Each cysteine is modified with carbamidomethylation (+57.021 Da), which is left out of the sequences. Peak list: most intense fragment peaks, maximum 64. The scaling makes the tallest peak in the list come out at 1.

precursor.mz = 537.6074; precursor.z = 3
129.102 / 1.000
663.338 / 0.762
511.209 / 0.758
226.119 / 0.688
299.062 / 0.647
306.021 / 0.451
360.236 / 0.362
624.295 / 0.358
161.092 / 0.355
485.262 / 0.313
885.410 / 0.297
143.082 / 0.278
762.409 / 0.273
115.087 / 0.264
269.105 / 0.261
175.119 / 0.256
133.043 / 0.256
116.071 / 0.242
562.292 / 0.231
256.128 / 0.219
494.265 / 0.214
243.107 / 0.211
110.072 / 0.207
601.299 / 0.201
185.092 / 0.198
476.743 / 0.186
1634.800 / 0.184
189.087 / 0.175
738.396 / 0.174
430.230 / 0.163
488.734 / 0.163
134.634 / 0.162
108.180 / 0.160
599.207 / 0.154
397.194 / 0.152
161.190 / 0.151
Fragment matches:
| m/z | ion |
|---|---|
| 110.07 | imm H |
| 175.12 | y1+ |
| 269.11 | b2+ |
| 360.24 | y3+ |
| 485.26 | y9-H2O++ |
| 494.27 | y9++ |
| 511.21 | b4+ |
| 562.29 | y5+ |
| 624.30 | b5+ |
| 663.34 | y6+ |
| 762.41 | y7+ |
Candidate peptides:
- MHNQIPQVTSDGKR, 0.99
Chemical formula: C66H111N23O22S | Precursor error: +0.6 ppm | Protein match: ATP-dependent RNA helicase DDX1 (DDX1, Q92499) | Measured neutral mass: 1609.800 Da

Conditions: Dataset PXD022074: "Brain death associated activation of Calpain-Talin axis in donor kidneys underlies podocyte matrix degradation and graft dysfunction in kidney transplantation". Sample: Homo sapiens. Sample details: run type: fraction series; material: kidney cortex biopsy, pooled; fraction: gel slice 09. The proteins underwent trypsin digestion. The mass spectrometer used for acquisition was Q Exactive HF.